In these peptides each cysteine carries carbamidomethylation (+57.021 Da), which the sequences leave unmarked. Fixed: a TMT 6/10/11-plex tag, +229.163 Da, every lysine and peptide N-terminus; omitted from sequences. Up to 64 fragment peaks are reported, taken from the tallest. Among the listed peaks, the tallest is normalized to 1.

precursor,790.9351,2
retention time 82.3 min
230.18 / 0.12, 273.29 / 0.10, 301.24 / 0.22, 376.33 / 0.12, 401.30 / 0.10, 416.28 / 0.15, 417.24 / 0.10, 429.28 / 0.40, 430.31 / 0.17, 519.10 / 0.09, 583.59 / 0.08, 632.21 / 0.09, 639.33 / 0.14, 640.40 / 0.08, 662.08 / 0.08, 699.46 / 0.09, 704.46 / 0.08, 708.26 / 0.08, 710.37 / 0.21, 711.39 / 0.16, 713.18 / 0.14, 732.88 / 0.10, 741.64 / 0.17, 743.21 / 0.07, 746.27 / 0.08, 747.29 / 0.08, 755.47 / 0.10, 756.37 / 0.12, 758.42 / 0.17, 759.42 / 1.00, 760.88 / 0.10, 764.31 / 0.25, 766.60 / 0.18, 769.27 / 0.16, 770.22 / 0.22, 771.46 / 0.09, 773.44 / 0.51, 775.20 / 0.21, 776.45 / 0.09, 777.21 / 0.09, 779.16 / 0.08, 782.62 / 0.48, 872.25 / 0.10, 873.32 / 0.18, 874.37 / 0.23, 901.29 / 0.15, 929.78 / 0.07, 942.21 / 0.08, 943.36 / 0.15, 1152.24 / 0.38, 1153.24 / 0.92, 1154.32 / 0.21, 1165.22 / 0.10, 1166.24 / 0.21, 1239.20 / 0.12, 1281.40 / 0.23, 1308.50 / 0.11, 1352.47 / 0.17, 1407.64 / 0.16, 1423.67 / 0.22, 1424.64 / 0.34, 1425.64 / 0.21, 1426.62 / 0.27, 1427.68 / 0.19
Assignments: 273.29 a1; 301.24 b1; 401.30 a2; 416.28 y4; 429.28 b2; 639.33 b4; 708.26 y6; 710.37 b5; 873.32 b6; 942.21 y8; 1152.24 y10
Peptide candidates:
* AQPLAYYEAAVR (99%)
Modifications: only the fixed ones | Elemental formula: C70[13C]4H114N17[15N]O20 | Mass error: -0.3 ppm | Protein match: Pseudouridylate synthase RPUSD2 (RPUSD2, Q8IZ73) | Species: Homo sapiens | Observed mass: 1579.856 Da | Stretches of unproven order: P3-L4, Y7-E8, A9-R12

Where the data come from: The sample was obtained from Homo sapiens. The proteins were cleaved with trypsin. For these measurements the instrument was Orbitrap Fusion and fragmentation was done by CID. Fragment m/z values are accurate only to about 0.5.